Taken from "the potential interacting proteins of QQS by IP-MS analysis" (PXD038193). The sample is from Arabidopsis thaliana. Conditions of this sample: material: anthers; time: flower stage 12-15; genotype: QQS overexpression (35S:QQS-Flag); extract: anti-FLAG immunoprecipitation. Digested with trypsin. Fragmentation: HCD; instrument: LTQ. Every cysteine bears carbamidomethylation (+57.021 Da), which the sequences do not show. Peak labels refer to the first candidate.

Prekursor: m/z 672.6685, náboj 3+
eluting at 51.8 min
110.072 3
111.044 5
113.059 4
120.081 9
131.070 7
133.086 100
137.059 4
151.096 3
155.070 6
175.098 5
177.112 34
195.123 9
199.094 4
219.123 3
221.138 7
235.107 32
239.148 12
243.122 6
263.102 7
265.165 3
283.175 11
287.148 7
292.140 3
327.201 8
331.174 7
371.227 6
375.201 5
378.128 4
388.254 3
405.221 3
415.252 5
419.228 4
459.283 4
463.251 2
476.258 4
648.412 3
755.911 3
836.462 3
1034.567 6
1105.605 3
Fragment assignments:
388.254 y4+
648.412 y6+ +FL
836.462 y8+ +GM
1034.567 y10+ +PT
1105.605 y11+ +A
263.102 b2+ +DF
378.128 b3+ +D
371.227 y4-NH3+
235.107 a2+
292.140 int(PGH)
405.221 int(PGHL)
476.258 int(PGHLA)
110.072 imm H
120.081 imm F
Peptide: DFDEPGHLAPTGMFLAGLK
Posterior probability: 0.90
PTMs: none
Precursor error: +0.7 ppm
Cleavages seen: 7 of 18
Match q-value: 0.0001
Order not shown by the fragments: D1-F2, E4-L8, P10-T11, G12-M13, F14-L15, A16-K19